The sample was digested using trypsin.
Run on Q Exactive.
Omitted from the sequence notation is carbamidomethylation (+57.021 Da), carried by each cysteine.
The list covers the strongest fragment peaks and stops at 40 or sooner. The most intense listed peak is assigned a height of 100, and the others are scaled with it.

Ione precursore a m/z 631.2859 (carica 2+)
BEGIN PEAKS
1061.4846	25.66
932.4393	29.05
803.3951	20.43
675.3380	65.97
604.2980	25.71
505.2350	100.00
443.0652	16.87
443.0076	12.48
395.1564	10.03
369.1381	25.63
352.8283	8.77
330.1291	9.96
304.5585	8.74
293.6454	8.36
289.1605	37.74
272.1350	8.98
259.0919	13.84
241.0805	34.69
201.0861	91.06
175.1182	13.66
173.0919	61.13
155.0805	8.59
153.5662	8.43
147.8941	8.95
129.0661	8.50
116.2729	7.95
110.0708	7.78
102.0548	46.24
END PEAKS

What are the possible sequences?
AEEEQAVSENR
Assignment confidence: confident

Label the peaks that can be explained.
175.1182: y1 | 289.1605: y2 | 505.2350: y4 | 604.2980: y5 | 675.3380: y6 | 803.3951: y7 | 932.4393: y8 | 1061.4846: y9 | 201.0861: b2 | 330.1291: b3 | 272.1350: y2-NH3 | 293.6454: y5-H2O 2+ | 173.0919: a2 | 241.0805: internal EE-H2O | 259.0919: internal EE | 102.0548: E immonium

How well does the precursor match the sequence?
The mass error is -0.8 ppm, as the calculated m/z is 631.2864.